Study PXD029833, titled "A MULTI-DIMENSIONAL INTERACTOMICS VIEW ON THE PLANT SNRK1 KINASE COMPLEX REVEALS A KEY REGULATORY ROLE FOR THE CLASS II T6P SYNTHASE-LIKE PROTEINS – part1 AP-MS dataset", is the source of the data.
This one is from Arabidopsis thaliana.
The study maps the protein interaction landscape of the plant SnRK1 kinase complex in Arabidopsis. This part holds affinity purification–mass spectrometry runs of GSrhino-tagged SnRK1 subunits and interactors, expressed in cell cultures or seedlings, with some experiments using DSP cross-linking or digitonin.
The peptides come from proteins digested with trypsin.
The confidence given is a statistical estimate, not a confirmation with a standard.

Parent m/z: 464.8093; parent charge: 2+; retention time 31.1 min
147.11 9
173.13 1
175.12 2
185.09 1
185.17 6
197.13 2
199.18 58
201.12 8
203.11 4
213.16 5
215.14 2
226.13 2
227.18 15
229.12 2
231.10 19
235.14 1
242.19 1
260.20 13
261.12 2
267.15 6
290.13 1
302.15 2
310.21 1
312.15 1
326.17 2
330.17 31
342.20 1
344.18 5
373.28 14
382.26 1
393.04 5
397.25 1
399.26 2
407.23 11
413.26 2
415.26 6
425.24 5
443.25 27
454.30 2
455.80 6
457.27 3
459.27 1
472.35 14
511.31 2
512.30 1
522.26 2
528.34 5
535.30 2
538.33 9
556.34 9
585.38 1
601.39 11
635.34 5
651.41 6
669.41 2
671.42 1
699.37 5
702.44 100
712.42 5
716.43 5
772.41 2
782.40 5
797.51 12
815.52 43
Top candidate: ILTEVLLK
Chance of being right: 99%
Error: +3.8 ppm | Share of listed intensity explained: 83% | Bonds covered: 7 of 7 | Residues whose order the peaks leave open: none
Ion assignments: 147.11 y1; 260.20 y2; 373.28 y3; 472.35 y4; 601.39 y5; 702.44 y6; 815.52 y7; 227.18 b2; 457.27 b4; 556.34 b5; 669.41 b6; 242.19 y2-H2O; 797.51 y7-H2O; 399.26 y7-H2O 2+; 310.21 b3-H2O; 538.33 b5-H2O; 651.41 b6-H2O; 199.18 a2; 528.34 a5; 455.80 prec-H2O 2+; 185.17 internal VL-CO; 197.13 internal LT-H2O; 201.12 internal EV-CO; 213.16 internal VL; 215.14 internal LT; 229.12 internal EV; 231.10 internal TE; 312.15 internal TEV-H2O; 326.17 internal LTE-H2O; 330.17 internal TEV; 342.20 internal EVL; 344.18 internal LTE; 443.25 internal LTEV